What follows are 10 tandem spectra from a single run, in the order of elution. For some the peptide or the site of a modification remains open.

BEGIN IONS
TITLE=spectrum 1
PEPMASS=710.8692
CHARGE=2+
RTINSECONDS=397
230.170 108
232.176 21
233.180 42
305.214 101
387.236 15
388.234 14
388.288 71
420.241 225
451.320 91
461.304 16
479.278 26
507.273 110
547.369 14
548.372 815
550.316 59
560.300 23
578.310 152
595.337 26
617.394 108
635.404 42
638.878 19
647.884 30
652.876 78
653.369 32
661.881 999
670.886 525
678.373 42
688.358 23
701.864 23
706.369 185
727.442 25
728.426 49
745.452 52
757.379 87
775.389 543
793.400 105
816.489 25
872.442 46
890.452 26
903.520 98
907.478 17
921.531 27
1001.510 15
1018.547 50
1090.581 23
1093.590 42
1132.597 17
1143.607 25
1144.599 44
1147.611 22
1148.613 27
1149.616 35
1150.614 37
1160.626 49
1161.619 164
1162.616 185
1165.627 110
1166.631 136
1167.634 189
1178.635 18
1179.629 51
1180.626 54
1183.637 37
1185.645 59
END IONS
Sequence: [+304.2071]-DSAQS[+79.9663]PK[+304.2071]
Confidence in the match: 0.99
Modifications: a TMTpro tag on the N-terminus, phosphorylation on S5 and a TMTpro tag on K7; Theoretical neutral mass: 1419.7256 Da
Fragment annotation: 451.320 y1, 548.372 y2, 420.241 b1, 507.273 b2, 578.310 b3, 706.369 b4, 617.394 y3-H3PO4, 745.452 y4-H3PO4, 816.489 y5-H3PO4, 903.520 y6-H3PO4, 560.300 b3-H2O, 688.358 b4-H2O, 775.389 b5-H3PO4, 872.442 b6-H3PO4, 479.278 a2, 550.316 a3, 678.373 a4, 661.881 precursor-H3PO4++, 701.864 precursor-H2O++, 305.214 tag ion

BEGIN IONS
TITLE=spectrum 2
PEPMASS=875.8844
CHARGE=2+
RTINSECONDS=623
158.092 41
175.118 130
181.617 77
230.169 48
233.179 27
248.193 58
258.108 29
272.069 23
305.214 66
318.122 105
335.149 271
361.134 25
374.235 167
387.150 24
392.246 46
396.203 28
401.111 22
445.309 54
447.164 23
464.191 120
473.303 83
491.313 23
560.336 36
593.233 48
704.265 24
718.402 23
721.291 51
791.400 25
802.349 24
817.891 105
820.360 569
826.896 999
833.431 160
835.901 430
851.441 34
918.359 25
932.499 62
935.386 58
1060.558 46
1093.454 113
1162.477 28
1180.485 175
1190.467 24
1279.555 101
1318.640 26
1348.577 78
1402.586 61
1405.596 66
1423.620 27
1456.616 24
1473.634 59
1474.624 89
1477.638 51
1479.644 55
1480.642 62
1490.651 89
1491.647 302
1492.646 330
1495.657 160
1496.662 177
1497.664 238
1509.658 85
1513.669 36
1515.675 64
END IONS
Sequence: [+304.2071]-S[+79.9663]VSGTDVQEEC[+57.0215]R
Confidence in the match: 0.95
Could also be: [+304.2071]-SVS[+79.9663]GTDVQEEC[+57.0215]R (prob. 0.05)
These differ only in where the modification sits.
Modifications: a TMTpro tag on the N-terminus, phosphorylation on S1 and carbamidomethylation on C11; Theoretical neutral mass: 1749.7565 Da
Fragment annotation, assuming the first: 175.118 y1, 335.149 y2, 464.191 y3, 593.233 y4, 721.291 y5, 820.360 y6, 935.386 y7, 1093.454 y9, 1180.485 y10, 1279.555 y11, 158.092 y1-NH3, 318.122 y2-NH3, 447.164 y3-NH3, 704.265 y5-NH3, 802.349 y6-H2O, 918.359 y7-NH3, 1162.477 y10-H2O, 473.303 b2-H3PO4, 560.336 b3-H3PO4, 718.402 b5-H3PO4, 833.431 b6-H3PO4, 932.499 b7-H3PO4, 1060.558 b8-H3PO4, 1318.640 b10-H3PO4, 826.896 precursor-H3PO4++, 258.108 int(QE), 361.134 int(SGTD), 387.150 int(QEE), 305.214 tag ion

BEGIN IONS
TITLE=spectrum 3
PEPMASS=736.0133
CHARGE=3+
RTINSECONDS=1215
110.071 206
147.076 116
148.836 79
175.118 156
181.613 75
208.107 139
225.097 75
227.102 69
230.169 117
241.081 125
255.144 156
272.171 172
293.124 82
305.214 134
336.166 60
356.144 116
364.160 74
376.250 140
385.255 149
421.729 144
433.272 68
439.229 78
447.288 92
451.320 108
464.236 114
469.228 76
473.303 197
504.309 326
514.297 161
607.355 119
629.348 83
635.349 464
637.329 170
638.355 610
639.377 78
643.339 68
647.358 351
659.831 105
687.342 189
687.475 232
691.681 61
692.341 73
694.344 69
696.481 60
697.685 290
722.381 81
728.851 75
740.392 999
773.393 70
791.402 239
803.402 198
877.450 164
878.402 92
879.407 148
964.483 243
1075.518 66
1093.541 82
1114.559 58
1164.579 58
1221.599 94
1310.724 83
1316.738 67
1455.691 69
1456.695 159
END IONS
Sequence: [+304.2071]-AAGMSS[+79.9663]PGAQSHPEELPR
Confidence in the match: 0.95
Could also be: [+304.2071]-AAGMS[+79.9663]SPGAQSHPEELPR (prob. 0.05)
These differ only in where the modification sits.
Modifications: a TMTpro tag on the N-terminus and phosphorylation on S6; Theoretical neutral mass: 2205.0210 Da
Fragment annotation, assuming the first: 175.118 y1, 272.171 y2, 385.255 y3, 514.297 y4, 643.339 y5, 740.392 y6, 877.450 y7, 439.229 y7++, 964.483 y8, 376.250 b1, 447.288 b2, 504.309 b3, 635.349 b4, 722.381 b5, 255.144 y2-NH3, 1075.518 y9-NH3, 791.402 b6-H3PO4, 607.355 a4, 225.097 int(SH), 227.102 int(PE), 356.144 int(PEE), 364.160 int(HPE), 469.228 int(PEEL), 110.071 imm. H, 305.214 tag ion

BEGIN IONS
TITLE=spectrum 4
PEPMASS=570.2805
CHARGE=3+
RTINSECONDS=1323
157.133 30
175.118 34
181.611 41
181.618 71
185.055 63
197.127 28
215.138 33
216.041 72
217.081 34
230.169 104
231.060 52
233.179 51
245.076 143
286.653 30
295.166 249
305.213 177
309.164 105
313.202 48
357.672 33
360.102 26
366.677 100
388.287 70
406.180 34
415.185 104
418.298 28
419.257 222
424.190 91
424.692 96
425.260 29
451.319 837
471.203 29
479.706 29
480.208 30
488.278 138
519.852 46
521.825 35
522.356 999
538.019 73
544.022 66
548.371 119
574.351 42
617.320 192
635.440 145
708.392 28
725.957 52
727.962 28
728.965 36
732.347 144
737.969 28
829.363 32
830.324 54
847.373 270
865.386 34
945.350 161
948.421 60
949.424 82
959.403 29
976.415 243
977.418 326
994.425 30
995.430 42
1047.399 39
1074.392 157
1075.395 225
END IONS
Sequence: [+304.2071]-NS[+79.9663]EDDELAK[+304.2071]
Confidence in the match: 0.99
Modifications: a TMTpro tag on the N-terminus, phosphorylation on S2 and a TMTpro tag on K9; Theoretical neutral mass: 1707.8214 Da
Fragment annotation: 451.319 y1, 522.356 y2, 635.440 y3, 419.257 b1, 830.324 b4, 945.350 b5, 1074.392 b6, 488.278 b2-H3PO4, 617.320 b3-H3PO4, 732.347 b4-H3PO4, 847.373 b5-H3PO4, 976.415 b6-H3PO4, 217.081 int(ED-CO), 231.060 int(DD), 245.076 int(ED), 360.102 int(EDD), 305.213 tag ion

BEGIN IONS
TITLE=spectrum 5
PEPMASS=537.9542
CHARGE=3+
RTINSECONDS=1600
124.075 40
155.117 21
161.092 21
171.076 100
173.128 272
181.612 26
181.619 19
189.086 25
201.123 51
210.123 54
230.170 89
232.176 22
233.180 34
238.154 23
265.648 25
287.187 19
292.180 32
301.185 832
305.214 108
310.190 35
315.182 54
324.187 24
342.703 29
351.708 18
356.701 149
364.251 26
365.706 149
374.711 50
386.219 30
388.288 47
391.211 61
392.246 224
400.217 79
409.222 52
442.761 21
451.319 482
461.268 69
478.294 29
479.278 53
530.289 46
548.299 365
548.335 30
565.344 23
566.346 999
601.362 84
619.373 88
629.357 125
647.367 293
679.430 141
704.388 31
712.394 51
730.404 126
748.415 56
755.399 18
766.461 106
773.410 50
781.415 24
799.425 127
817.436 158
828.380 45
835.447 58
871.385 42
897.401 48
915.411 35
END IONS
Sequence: [+304.2071]-SSS[+79.9663]VTSIDK[+304.2071]
Confidence in the match: 0.95
Modifications: a TMTpro tag on the N-terminus, phosphorylation on S3 and a TMTpro tag on K9; Theoretical neutral mass: 1610.8414 Da
Fragment annotation: 451.319 y1, 566.346 y2, 679.430 y3, 766.461 y4, 392.246 b1, 479.278 b2, 548.335 y2-H2O, 461.268 b2-H2O, 548.299 b3-H3PO4, 647.367 b4-H3PO4, 748.415 b5-H3PO4, 828.380 b5-H2O, 835.447 b6-H3PO4, 915.411 b6-H2O, 364.251 a1, 161.092 int(TS-CO), 171.076 int(TS-H2O), 173.128 int(VT-CO), 189.086 int(TS), 201.123 int(VT), 305.214 tag ion

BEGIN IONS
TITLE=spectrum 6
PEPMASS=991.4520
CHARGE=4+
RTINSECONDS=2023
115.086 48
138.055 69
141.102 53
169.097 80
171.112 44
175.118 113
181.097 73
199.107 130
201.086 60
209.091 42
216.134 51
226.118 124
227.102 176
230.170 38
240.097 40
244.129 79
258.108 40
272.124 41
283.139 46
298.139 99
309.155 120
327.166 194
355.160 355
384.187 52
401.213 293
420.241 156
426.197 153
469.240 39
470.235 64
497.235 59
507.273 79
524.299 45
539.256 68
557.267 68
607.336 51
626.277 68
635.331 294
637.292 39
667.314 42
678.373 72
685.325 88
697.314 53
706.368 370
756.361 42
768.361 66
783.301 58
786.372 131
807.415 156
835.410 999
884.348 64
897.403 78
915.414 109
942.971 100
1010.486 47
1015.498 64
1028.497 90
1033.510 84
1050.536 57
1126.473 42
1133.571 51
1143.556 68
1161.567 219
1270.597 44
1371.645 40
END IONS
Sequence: [+304.2071]-DSQAEPTQPEQAAEAPAEGGPQTNQLETGASS[+79.9663]PER
Confidence in the match: 0.95
Modifications: a TMTpro tag on the N-terminus and phosphorylation on S32; Theoretical neutral mass: 3961.7775 Da
Fragment annotation: 175.118 y1, 401.213 y3, 783.301 y7, 884.348 y8, 1126.473 y10, 420.241 b1, 507.273 b2, 635.331 b3, 706.368 b4, 835.410 b5, 1033.510 b7, 1161.567 b8, 384.187 y3-NH3, 470.235 y4-H3PO4, 557.267 y5-H3PO4, 685.325 y7-H3PO4, 786.372 y8-H3PO4, 915.414 y9-H3PO4, 1028.497 y10-H3PO4, 1270.597 y12-H3PO4, 1371.645 y13-H3PO4, 1015.498 b7-H2O, 1143.556 b8-H2O, 607.336 a3, 678.373 a4, 807.415 a5, 1133.571 a8, 141.102 int(AP-CO), 169.097 int(AP), 171.112 int(PT-CO), 181.097 int(PT-H2O), 199.107 int(PT), 201.086 int(AE), 209.091 int(EP-H2O), 226.118 int(QP), 227.102 int(EP), 240.097 int(EQ-H2O), 258.108 int(EQ), 272.124 int(AAE), 283.139 int(GPQ), 298.139 int(AEP), 309.155 int(PTQ-H2O), 327.166 int(PTQ), 355.160 int(QPE), 426.197 int(QAEP), 497.235 int(PEQAA), 626.277 int(PEQAAE)

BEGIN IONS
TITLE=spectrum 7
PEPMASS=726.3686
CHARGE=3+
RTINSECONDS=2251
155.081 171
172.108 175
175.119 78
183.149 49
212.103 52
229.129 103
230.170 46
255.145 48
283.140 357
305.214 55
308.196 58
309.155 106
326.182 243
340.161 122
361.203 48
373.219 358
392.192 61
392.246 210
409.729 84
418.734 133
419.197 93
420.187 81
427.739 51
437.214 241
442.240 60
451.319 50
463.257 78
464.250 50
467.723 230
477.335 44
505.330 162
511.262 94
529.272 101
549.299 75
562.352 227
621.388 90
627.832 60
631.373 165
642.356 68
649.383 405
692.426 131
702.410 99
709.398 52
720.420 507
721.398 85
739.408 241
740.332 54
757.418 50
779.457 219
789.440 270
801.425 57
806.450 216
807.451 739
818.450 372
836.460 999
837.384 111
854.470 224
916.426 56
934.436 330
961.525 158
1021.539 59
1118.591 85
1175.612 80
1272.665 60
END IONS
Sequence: [+304.2071]-SLGSASPGPGQPPLSS[+79.9663]PTR
Confidence in the match: 0.98
Modifications: a TMTpro tag on the N-terminus and phosphorylation on S16; Theoretical neutral mass: 2176.0850 Da
Fragment annotation: 175.119 y1, 373.219 y3, 740.332 y6, 837.384 y7, 419.197 y7++, 934.436 y8, 467.723 y8++, 392.246 b1, 505.330 b2, 562.352 b3, 649.383 b4, 720.420 b5, 807.451 b6, 961.525 b8, 442.240 y4-H3PO4, 529.272 y5-H3PO4, 642.356 y6-H3PO4, 739.408 y7-H3PO4, 836.460 y8-H3PO4, 916.426 y8-H2O, 418.734 y8-H3PO4++, 1021.539 y10-H3PO4, 1118.591 y11-H3PO4, 1175.612 y12-H3PO4, 1272.665 y13-H3PO4, 631.373 b4-H2O, 702.410 b5-H2O, 789.440 b6-H2O, 477.335 a2, 621.388 a4, 692.426 a5, 779.457 a6, 155.081 int(PG), 212.103 int(GPG), 283.140 int(PGQ), 308.196 int(PPL), 309.155 int(PGPG), 340.161 int(GPGQ), 437.214 int(PGPGQ), 305.214 tag ion

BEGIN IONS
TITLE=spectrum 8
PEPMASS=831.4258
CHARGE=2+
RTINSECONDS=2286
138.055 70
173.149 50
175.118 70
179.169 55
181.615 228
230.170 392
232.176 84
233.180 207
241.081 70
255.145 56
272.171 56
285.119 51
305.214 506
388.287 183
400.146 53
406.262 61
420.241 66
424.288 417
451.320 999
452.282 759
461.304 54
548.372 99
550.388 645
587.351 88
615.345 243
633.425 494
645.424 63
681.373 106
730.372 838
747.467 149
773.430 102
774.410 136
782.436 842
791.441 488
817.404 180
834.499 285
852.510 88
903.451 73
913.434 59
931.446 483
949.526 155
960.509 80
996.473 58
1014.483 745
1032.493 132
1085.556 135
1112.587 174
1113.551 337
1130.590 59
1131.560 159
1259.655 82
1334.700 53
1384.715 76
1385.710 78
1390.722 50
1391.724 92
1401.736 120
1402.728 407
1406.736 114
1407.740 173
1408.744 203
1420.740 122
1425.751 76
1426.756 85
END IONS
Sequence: [+304.2071]-FYDSNT[+79.9663]VK[+304.2071]
Confidence in the match: 0.99
Modifications: a TMTpro tag on the N-terminus, phosphorylation on T6 and a TMTpro tag on K8; Theoretical neutral mass: 1660.8359 Da
Fragment annotation: 451.320 y1, 550.388 y2, 452.282 b1, 615.345 b2, 730.372 b3, 817.404 b4, 931.446 b5, 633.425 y3-H3PO4, 747.467 y4-H3PO4, 834.499 y5-H3PO4, 949.526 y6-H3PO4, 1112.587 y7-H3PO4, 913.434 b5-H2O, 1014.483 b6-H3PO4, 1113.551 b7-H3PO4, 424.288 a1, 587.351 a2, 903.451 a5, 782.436 precursor-H3PO4++, 305.214 tag ion

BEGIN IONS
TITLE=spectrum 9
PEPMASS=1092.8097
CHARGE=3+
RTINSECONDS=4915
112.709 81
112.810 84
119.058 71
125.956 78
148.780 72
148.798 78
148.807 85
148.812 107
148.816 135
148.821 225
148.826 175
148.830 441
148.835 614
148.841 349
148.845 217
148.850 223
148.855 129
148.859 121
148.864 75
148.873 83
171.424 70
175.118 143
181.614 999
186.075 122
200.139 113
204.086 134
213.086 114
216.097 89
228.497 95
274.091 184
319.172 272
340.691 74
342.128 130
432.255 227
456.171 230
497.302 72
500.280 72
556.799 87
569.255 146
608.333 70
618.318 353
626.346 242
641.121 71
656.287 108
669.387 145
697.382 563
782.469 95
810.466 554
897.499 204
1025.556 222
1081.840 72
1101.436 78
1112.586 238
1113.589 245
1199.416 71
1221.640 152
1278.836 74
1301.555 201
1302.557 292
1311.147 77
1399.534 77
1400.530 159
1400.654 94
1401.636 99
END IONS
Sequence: [+304.2071]-GYTALSQSPDENLVSLDS[+79.9663]DS[+79.9663]DGELGSR
Confidence in the match: 0.75
Could also be: [+304.2071]-GYTALSQSPDENLVS[+79.9663]LDS[+79.9663]DSDGELGSR (prob. 0.10); [+304.2071]-GYTALSQSPDENLVS[+79.9663]LDSDS[+79.9663]DGELGSR (prob. 0.05)
These differ only in where the modification sits.
Fragment annotation, assuming the first: 175.118 y1, 319.172 y3, 432.255 y4, 618.318 y6, 626.346 b3, 697.382 b4, 810.466 b5, 897.499 b6, 1025.556 b7, 1112.586 b8, 1199.416 y11-H3PO4, 1399.534 y13-H3PO4, 608.333 b3-H2O, 497.302 a2, 669.387 a4, 782.469 a5, 342.128 int(PDE), 456.171 int(PDEN), 569.255 int(PDENL), 1113.589 b8 M+1

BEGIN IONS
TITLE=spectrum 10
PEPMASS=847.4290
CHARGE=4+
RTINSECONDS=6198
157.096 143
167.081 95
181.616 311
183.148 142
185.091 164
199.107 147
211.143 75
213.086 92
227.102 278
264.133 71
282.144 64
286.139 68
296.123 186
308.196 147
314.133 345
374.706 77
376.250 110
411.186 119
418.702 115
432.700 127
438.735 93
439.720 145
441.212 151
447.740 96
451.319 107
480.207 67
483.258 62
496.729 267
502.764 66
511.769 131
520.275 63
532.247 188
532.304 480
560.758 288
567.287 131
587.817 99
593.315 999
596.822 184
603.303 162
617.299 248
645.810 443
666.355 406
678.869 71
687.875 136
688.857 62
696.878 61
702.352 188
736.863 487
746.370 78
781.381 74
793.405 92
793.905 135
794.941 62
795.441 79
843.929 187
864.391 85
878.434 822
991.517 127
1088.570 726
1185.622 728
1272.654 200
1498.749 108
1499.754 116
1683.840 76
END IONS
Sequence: [+304.2071]-ASS[+79.9663]PHQAGLGLSLTPSPESPPLPDVSAFSR
Confidence in the match: 0.75
Could also be: [+304.2071]-AS[+79.9663]SPHQAGLGLSLTPSPESPPLPDVSAFSR (prob. 0.25)
These differ only in where the modification sits.
Fragment annotation, assuming the first: 567.287 y5, 666.355 y6, 781.381 y7, 878.434 y8, 439.720 y8++, 991.517 y9, 1088.570 y10, 1185.622 y11, 593.315 y11++, 1272.654 y12, 1498.749 y14, 376.250 b1, 864.391 b5, 432.700 b5++, 496.729 b6++, 532.247 b7++, 560.758 b8++, 617.299 b9++, 645.810 b10++, 702.352 b11++, 532.304 b3-H3PO4, 447.740 b6-H3PO4++, 483.258 b7-H3PO4++, 511.769 b8-H3PO4++, 596.822 b10-H3PO4++, 696.878 b12-H3PO4++, 736.863 b12-H2O++, 843.929 b14-H2O++, 157.096 int(PS-CO), 167.081 int(PS-H2O), 183.148 int(PL-CO), 185.091 int(PS), 199.107 int(TP), 211.143 int(PL), 213.086 int(PD), 227.102 int(PE), 264.133 int(PSP-H2O), 282.144 int(PSP), 286.139 int(TPS), 296.123 int(SPE-H2O), 308.196 int(PPL), 314.133 int(SPE), 411.186 int(PSPE), 520.275 int(PPLPD), 1499.754 y14 M+1

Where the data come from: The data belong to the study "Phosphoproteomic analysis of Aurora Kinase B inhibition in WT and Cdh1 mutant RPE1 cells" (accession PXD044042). The sample was sourced from Homo sapiens. The sample: strain: RPE1; material: cells; tmt mix: wild type and Cdh1 mutant, barasertib and untreated. The proteins underwent trypsin digestion. Mass spectrometer: Orbitrap Eclipse. Fragmentation method: HCD.